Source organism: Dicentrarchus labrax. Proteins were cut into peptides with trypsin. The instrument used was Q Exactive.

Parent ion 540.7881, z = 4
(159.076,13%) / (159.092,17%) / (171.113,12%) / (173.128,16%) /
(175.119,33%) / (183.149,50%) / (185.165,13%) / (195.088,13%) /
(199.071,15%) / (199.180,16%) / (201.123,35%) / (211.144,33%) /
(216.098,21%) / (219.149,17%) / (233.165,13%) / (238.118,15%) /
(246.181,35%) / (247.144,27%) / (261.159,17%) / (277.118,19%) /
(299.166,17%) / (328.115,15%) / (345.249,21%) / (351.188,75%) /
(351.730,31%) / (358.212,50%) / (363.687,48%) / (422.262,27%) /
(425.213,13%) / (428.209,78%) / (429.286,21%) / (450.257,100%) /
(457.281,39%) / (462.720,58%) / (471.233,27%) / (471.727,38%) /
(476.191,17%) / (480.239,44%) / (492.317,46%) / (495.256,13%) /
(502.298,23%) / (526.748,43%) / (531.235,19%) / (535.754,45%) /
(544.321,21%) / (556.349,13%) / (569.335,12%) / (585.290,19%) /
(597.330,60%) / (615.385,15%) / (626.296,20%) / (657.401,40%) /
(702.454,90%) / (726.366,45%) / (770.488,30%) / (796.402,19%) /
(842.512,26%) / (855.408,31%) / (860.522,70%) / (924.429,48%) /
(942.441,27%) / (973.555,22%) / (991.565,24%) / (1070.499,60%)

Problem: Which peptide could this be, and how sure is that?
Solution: RGHVFEESQVMGTPIFVVK
How sure: secure
Could also be: none close

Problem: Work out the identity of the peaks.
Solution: b4 (450.26), y6 (702.45), b7(2+) (428.21), b3 (351.19), y8 (860.52), b5 (597.33), b9 (1070.50), b8-18(2+) (462.72), internal PI-28 (183.15), internal PIF (358.21), b6(2+) (363.69), b8-18 (924.43), y4 (492.32), b6 (726.37), b9(2+) (535.75), b9-18(2+) (526.75), internal PIFV (457.28), b8(2+) (471.73), y2 (246.18), internal PI (211.14), b7 (855.41), y6(2+) (351.73), b8 (942.44), a4 (422.26), internal VF (247.14), y8-18 (842.51), y9 (991.57), y9-18 (973.56), internal SQ (216.10), y3 (345.25), internal FE (277.12), b10(2+) (585.29), b5(2+) (299.17), internal VF-28 (219.15), internal IF (261.16), y3(2+) (173.13), internal IF-28 (233.17), internal GH (195.09), internal PIFVV (556.35), internal GT (159.08)

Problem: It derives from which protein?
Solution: Eukaryotic translation elongation factor 2b (LOC127362013, A0A8C4NWY4), residues 772 to 790.

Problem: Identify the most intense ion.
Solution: The signal at m/z 450.257 is annotated b4: the first 4 residues (RGHV), charge 1+.

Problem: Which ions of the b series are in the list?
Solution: b3, b4, b5, b6, b7, b8, b9 and b10.